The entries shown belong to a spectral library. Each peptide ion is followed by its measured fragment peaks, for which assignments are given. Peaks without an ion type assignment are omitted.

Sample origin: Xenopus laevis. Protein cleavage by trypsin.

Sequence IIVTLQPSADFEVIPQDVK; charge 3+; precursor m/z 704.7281
BEGIN PEAKS
1444.769 / 59 <y13>,
1314.684 / 54 <b12>,
927.531 / 97 <y8>,
798.478 / 149 <y7>,
699.395 / 62 <y6>,
668.448 / 113 <b6>,
647.270 / 95 <int PSADFE>,
586.325 / 999 <y5>,
586.306 / 350 <y10-H2O^2>,
540.389 / 54 <b5>,
522.356 / 50 <b5-H2O>,
454.234 / 57 <int IPQD>,
440.220 / 169 <int PQDV>,
409.284 / 113 <b4-H2O>,
371.156 / 194 <int PSAD>,
361.220 / 62 <y3>,
343.198 / 84 <y3-H2O>,
341.150 / 316 <int PQD>,
326.248 / 60 <b3>,
246.182 / 132 <y2>,
227.176 / 223 <b2>,
201.125 / 60 <int VT>,
199.180 / 191 <a2>,
120.080 / 143 <F immonium>,
86.098 / 161 <L/I immonium>
END PEAKS
Estimated confidence: 0.99

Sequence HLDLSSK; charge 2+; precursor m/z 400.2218
BEGIN PEAKS
799.443 / 999 <prec>,
662.381 / 261 <y6>,
635.319 / 47 <b6-H2O>,
566.307 / 79 <b5>,
549.293 / 194 <y5>,
479.270 / 77 <b4>,
434.266 / 125 <y4>,
391.220 / 49 <prec-H2O^2>,
366.186 / 176 <b3>,
348.173 / 188 <b3-H2O>,
321.181 / 91 <y3>,
251.154 / 356 <b2>,
234.147 / 152 <y2>,
229.119 / 91 <int LD>,
223.152 / 267 <a2>,
201.129 / 91 <int LS>,
130.089 / 99 <y1-NH3>,
129.102 / 182 <y1-H2O>,
110.073 / 342 <H immonium>,
86.098 / 79 <L/I immonium>,
84.085 / 99 <K-NH3 immonium>
END PEAKS
Estimated confidence: 0.99

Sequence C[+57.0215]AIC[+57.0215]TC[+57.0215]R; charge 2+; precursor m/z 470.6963
BEGIN PEAKS
780.357 / 101 <y6>,
709.326 / 624 <y5>,
596.234 / 935 <y4>,
579.214 / 100 <y4-NH3>,
436.202 / 274 <y3>,
422.121 / 70 <int C[+57.0215]TC[+57.0215]>,
419.176 / 102 <y3-NH3>,
345.155 / 134 <b3>,
335.153 / 121 <y2>,
318.132 / 141 <y2-NH3>,
317.162 / 60 <a3>,
232.071 / 122 <b2>,
214.068 / 150 <b2-H2O>,
204.081 / 999 <a2>,
175.119 / 161 <y1>,
133.042 / 152 <a1>,
86.097 / 172 <L/I immonium>
END PEAKS
Estimated confidence: 0.99

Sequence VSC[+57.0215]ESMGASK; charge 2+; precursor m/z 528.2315
BEGIN PEAKS
956.408 / 999 <y9>,
869.351 / 852 <y8>,
851.347 / 372 <y8-H2O>,
709.313 / 372 <y7>,
691.314 / 372 <y7-H2O>,
580.281 / 668 <y6>,
493.244 / 304 <y5>,
435.196 / 270 <y8^2>,
377.111 / 179 <int SC[+57.0215]E>,
362.217 / 548 <y4>,
359.103 / 347 <int SC[+57.0215]E-H2O>,
347.140 / 169 <b3>,
290.080 / 270 <int C[+57.0215]E>,
248.067 / 338 <int SC[+57.0215]>,
234.148 / 711 <y2>,
220.081 / 170 <int SC[+57.0215]-CO>,
216.132 / 178 <y2-H2O>,
187.113 / 203 <b2>,
159.112 / 170 <a2>,
129.102 / 169 <y1-H2O>,
84.048 / 204 <E-H2O immonium>
END PEAKS
Estimated confidence: 0.99